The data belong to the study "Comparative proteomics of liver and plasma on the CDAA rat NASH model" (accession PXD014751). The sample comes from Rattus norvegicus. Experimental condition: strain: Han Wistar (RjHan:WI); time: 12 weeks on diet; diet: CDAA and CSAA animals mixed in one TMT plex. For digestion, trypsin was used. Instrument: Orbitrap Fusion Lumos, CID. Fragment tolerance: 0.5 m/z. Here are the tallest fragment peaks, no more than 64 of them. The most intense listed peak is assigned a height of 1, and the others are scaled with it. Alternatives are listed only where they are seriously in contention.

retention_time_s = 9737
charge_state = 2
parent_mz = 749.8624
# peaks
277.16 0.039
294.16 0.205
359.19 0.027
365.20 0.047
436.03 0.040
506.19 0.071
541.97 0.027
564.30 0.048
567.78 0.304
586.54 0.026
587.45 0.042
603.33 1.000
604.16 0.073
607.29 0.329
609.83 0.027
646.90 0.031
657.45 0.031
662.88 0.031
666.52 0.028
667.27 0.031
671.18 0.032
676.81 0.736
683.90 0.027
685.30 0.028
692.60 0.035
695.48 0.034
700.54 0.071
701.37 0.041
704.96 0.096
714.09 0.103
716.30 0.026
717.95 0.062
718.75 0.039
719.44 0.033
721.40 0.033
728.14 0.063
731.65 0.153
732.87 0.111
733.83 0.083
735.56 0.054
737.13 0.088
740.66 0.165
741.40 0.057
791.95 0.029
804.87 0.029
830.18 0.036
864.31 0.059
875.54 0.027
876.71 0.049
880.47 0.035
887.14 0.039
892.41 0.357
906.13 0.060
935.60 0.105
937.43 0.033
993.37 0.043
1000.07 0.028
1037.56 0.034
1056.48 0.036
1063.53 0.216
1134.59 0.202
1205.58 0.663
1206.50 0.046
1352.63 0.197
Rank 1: [+229.1629]-EFTPC[+57.0215]AQAAFQ (0.99)
Molecular formula: C64[13C]4H100N15[15N]O20S
Mass error: -1.5 ppm
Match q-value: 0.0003
Neutral mass: 1497.710 Da
Specificity: one end was not made by the enzyme
Peaks accounted for: 294.16 is y2+ | 365.20 is y3+ | 564.30 is y5+ | 892.41 is y8+ | 993.37 is y9+ | 359.19 is b1+ | 506.19 is b2+ | 607.29 is b3+ | 864.31 is b5+ | 935.60 is b6+ | 1063.53 is b7+ | 1134.59 is b8+ | 1205.58 is b9+ | 1352.63 is b10+ | 277.16 is y2-NH3+ | 740.66 is precursor-H2O++ | 1206.50 is b9+ iso1